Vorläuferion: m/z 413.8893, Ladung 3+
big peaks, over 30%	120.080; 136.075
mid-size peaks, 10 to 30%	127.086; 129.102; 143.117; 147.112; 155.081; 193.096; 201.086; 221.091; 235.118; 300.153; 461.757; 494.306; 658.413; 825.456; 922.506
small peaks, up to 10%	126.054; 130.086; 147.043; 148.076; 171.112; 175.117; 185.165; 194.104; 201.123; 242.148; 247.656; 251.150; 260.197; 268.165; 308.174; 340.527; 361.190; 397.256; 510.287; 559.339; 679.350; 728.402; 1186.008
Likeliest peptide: YGPPPSFPHIK
Estimated probability: 99%
Molecular formula: C61H86N14O14
Calculated monoisotopic mass: 1238.6448 Da
Precursor error: +1.0 ppm
Share of listed intensity explained: 75%
Backbone bonds with an ion: 8 of 10
From protein: PSP proline-rich domain-containing protein (sftb-2, O16997)
Protein positions: 337-347
Species: Caenorhabditis elegans
Measured neutral mass: 1238.646 Da
Order not fixed by the main ion series: Y1-G2, S6-F7
Interpreted peaks: 120.080 [Imm-F] | 127.086 [internal-GP-CO] | 129.102 [y1-H2O] | 130.086 [y1-NH3] | 136.075 [Imm-Y] | 147.112 [y1] | 155.081 [internal-GP] | 193.096 [a2] | 221.091 [b2] | 235.118 [internal-PH] | 247.656 [y4 2+] | 251.150 [internal-HI] | 260.197 [y2] | 308.174 [y8 3+] | 340.527 [y9 3+] | 397.256 [y3] | 461.757 [y8 2+] | 494.306 [y4] | 510.287 [y9 2+] | 679.350 [internal-PSFPHI] | 728.402 [y6] | 825.456 [y7] | 922.506 [y8]

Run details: The sample analysed here came from Caenorhabditis elegans. Experimental condition: material: embryos; treatment: heat stress (26 °C); extract: GFP-Trap immunoprecipitation. For digestion, trypsin was used. Measured on Orbitrap Exploris 480 (HCD).